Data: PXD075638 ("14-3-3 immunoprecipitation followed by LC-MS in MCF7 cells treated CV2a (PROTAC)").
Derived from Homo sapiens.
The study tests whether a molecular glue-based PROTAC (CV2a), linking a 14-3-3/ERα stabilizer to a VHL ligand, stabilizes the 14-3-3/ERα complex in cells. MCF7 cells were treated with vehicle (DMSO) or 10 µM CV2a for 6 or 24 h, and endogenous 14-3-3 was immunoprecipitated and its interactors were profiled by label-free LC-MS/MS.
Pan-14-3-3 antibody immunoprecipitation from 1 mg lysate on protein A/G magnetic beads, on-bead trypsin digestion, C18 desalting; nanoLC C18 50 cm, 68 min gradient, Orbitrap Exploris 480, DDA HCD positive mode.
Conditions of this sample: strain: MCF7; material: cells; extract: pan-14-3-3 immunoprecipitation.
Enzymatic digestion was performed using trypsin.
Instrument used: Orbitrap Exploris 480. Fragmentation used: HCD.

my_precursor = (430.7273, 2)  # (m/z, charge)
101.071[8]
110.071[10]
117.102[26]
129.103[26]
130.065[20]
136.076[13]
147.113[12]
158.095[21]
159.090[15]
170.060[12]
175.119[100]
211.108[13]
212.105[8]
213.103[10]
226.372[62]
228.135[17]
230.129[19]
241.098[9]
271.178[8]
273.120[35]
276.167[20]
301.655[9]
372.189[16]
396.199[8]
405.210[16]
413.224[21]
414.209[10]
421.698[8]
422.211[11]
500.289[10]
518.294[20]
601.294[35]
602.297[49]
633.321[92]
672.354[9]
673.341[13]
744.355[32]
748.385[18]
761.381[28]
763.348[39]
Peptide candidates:
  VQDLETR	confident
PTMs: none; Calculated mass: 859.4399 Da; Mass error: +0.1 ppm; Explained intensity: 43%; Cleavages seen: 6 of 6; From protein: Homer protein homolog 3 (HOMER3, Q9NSC5); Location: 297-303; Organism: Homo sapiens; Order not shown by the fragments: none
Ion assignments:
ion	m/z
y1	175.119
y2	276.167
y3	405.210
y4	518.294
y5	633.321
y6	761.381
b2	228.135
y1-NH3	158.095
y6-NH3	744.355
y6-H2O++	372.189
b2-NH3	211.108
precursor-NH3++	422.211
imm(Q)	101.071